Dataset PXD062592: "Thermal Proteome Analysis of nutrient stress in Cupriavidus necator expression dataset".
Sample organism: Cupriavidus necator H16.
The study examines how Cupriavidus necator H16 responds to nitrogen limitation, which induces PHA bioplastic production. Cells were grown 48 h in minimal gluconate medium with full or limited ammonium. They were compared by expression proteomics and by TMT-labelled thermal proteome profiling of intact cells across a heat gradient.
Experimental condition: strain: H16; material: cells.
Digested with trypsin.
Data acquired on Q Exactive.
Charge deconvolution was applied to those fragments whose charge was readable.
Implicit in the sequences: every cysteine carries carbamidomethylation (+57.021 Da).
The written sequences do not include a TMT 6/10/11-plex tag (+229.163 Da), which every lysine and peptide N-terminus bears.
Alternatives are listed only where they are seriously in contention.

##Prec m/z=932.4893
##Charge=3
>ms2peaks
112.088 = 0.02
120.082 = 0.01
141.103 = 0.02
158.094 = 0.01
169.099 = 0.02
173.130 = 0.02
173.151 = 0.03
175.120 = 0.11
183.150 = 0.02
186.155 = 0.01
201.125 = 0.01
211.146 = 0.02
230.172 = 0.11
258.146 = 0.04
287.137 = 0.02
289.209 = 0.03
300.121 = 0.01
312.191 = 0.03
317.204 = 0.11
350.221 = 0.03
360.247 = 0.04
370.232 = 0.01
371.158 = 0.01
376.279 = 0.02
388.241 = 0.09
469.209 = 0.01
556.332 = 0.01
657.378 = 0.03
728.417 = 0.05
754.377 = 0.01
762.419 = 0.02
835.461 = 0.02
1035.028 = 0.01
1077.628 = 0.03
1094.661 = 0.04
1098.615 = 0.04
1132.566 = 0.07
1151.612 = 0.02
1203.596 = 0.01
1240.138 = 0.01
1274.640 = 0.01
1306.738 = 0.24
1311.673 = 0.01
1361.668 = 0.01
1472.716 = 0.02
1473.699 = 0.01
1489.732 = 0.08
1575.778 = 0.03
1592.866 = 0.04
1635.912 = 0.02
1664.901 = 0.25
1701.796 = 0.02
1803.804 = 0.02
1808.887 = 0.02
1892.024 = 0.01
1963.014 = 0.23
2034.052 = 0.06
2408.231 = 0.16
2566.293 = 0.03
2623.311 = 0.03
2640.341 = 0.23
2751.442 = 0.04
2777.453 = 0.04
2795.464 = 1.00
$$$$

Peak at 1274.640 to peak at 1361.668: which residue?
Between the peaks lies a gap of 87.028, matching serine (S), for which the residue mass is 87.032.

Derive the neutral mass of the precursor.
Subtract 1.00728 from the m/z and multiply the result by 3: 2794.446 Da.

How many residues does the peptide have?
The peptide has 25 residues.

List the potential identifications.
1. SAPATAPLRPDQSAAPSDAPITFER (confident, 99%)

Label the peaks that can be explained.
ion	m/z
y(1) +R	175.120
y(6)	762.419
y(10)	1132.566
y(11) +A	1203.596
y(12) +A	1274.640
y(13) +S	1361.668
y(14) +Q	1489.732
y(23)	2408.231
y(24)(2+) +A	1240.138
b(1) +S	317.204
b(2) +A	388.241
b(4) +PA	556.332
b(5) +T	657.378
b(6) +A	728.417
b(9) +PLR	1094.661
b(11) +PD	1306.738
b(14) +QSA	1592.866
b(18)	1963.014
b(19) +A	2034.052
y(1)-17	158.094
y(2)-17	287.137
y(14)-17	1472.716
b(2)-18	370.232
b(9)-17	1077.628
a(1)	289.209
a(2)	360.247
prec	2795.464
int. AP-28	141.103
int. AP	169.099
int. PL-28	183.150
int. PL	211.146
int. PSD	300.121
int. PIT	312.191
int. APSD	371.158
R-17 immonium	112.088
F immonium	120.082
intact tag	230.172

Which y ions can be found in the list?
y1, y6, y10, y11, y12, y13, y14, y23 and y24.

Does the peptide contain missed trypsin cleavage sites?
Count: 0.

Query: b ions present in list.
b1, b2, b4, b5, b6, b9, b11, b14, b18 and b19.

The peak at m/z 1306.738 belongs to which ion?
Ion: b(11). m/z: 1306.738. Corresponds to the first 11 residues (SAPATAPLRPD), charge 1+.